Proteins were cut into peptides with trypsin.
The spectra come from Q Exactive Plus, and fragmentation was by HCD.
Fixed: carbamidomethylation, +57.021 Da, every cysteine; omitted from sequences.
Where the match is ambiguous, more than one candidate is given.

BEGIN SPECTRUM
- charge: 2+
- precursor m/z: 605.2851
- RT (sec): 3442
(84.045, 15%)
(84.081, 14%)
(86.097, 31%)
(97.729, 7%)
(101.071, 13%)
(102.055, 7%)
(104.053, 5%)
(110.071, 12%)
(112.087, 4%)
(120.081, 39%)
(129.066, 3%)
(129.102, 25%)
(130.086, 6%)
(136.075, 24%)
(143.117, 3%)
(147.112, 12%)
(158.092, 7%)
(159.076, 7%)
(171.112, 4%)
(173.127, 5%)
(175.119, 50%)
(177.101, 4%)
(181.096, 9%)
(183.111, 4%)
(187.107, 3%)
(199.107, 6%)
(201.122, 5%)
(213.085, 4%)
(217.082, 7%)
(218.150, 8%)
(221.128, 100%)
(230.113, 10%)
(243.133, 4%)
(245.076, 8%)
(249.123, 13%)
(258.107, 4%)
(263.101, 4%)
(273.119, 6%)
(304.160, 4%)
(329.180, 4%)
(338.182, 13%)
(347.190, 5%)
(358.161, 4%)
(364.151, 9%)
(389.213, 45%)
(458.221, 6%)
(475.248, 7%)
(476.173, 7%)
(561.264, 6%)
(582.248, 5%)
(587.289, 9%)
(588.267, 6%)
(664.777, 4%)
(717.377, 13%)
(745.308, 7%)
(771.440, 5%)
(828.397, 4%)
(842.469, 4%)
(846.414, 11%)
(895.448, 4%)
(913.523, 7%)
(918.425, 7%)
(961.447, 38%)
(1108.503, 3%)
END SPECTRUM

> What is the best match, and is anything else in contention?
TFDELEQEAK
Probability: 0.99

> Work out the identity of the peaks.
84.045 -> E-H2O immonium | 84.081 -> K-NH3 immonium | 86.097 -> L/I immonium | 101.071 -> Q immonium | 102.055 -> E immonium | 120.081 -> F immonium | 129.102 -> y1-H2O | 130.086 -> y1-NH3 | 147.112 -> y1 | 201.122 -> y2-NH3 | 217.082 -> int. DE-CO | 218.150 -> y2 | 221.128 -> a2 | 230.113 -> int. EQ-CO | 243.133 -> int. EL | 245.076 -> int. DE | 249.123 -> b2 | 258.107 -> int. EQ | 263.101 -> int. FD | 329.180 -> y3-H2O | 347.190 -> y3 | 358.161 -> int. DEL | 364.151 -> b3 | 458.221 -> y4-NH3 | 475.248 -> y4 | 588.267 -> b5-H2O | 717.377 -> y6 | 828.397 -> y7-H2O | 846.414 -> y7 | 961.447 -> y8 | 1108.503 -> y9

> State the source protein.
Ankyrin-2 (Ank2, Q8C8R3), residues 2556 to 2565.

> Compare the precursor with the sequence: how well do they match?
A theoretical m/z of 605.2853 puts the error at -0.4 ppm.

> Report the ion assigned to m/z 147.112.
For m/z 147.112, the assignment is y1: the last residue (K), charge 1+.

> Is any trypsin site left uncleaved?
None were missed.